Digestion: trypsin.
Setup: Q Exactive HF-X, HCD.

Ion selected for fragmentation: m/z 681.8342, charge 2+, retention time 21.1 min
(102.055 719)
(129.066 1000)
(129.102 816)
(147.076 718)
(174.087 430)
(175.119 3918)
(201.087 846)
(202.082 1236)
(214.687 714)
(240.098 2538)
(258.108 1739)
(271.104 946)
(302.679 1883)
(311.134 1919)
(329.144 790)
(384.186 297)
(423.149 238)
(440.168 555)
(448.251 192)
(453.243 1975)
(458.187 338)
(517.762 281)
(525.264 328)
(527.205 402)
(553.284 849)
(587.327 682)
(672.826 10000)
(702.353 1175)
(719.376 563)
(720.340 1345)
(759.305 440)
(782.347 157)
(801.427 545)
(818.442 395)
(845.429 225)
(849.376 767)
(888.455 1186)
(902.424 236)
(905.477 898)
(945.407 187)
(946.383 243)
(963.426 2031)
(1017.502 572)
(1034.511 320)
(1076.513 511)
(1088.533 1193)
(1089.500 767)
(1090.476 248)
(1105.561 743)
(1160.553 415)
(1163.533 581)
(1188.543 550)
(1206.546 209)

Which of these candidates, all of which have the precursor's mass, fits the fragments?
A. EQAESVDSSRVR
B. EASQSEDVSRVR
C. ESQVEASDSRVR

EQAESVDSSRVR, candidate A. b and y ions with a match: 14 for A, 4 for B and 4 for C.

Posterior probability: 99%
Marked peaks:
102.055: a1
175.119: y1
201.087: int. AE
240.098: b2-18
258.108: b2
311.134: b3-18
329.144: b3
453.243: y8^2+
458.187: b4
517.762: y9^2+
527.205: b5-18
553.284: y10^2+
587.327: y5-17
672.826: parent-18^2+
702.353: y6-17
719.376: y6
759.305: b7
801.427: y7-17
818.442: y7
888.455: y8-17
905.477: y8
1017.502: y9-17
1034.511: y9
1088.533: y10-17
1105.561: y10
1160.553: a11
1188.543: b11
Apparently also in the isolation window: NSSINEGSTYHR [z=2] - b2 202.082, y6 720.340, y8 963.426, y9 1076.513, y10 1163.533